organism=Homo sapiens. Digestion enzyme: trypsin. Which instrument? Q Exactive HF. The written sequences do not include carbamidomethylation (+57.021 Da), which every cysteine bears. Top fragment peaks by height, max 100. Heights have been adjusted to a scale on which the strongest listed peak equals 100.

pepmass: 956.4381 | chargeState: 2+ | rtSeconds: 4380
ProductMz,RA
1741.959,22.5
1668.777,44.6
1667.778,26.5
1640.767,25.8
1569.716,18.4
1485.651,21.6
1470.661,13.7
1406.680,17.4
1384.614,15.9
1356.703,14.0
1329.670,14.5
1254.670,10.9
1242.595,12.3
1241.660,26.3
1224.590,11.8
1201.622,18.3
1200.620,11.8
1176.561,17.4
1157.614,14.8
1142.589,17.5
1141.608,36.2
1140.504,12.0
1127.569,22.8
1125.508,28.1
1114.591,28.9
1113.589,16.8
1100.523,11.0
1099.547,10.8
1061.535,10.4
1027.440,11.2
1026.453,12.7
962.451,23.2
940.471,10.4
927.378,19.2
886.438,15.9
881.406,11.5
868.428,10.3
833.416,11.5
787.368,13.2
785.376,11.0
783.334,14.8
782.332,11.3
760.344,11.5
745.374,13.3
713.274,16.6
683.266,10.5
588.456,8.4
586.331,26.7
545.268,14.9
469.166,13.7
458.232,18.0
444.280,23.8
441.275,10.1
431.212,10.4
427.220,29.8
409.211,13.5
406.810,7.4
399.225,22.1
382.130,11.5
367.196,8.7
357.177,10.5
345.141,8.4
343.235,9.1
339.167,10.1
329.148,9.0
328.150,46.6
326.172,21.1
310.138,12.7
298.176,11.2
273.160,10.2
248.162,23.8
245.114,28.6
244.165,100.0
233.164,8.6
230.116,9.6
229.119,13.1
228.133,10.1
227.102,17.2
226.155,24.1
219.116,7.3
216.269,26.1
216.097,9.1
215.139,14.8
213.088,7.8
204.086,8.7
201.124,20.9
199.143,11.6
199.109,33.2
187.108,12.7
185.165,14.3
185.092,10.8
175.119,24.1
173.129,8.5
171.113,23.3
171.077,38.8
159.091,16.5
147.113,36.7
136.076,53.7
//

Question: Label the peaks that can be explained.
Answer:
y2 245.114
y6 713.274
y8 927.378
y9 1026.453
y10 1125.508
y11 1224.590
y12 1384.614
y13 1485.651
b2 199.109
b3 328.150
b4 427.220
b7 787.368
b8 886.438
b10 1100.523
b15 1667.778
y2-H2O 227.102
b3-H2O 310.138
b4-H2O 409.211
b8-H2O 868.428
a2 171.113
a4 399.225
int. PEV 326.172
int. SHED 469.166
b15 13C 1668.777

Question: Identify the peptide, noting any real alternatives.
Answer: TPEVTCVVVDVSHEDPE
Confidence: almost certain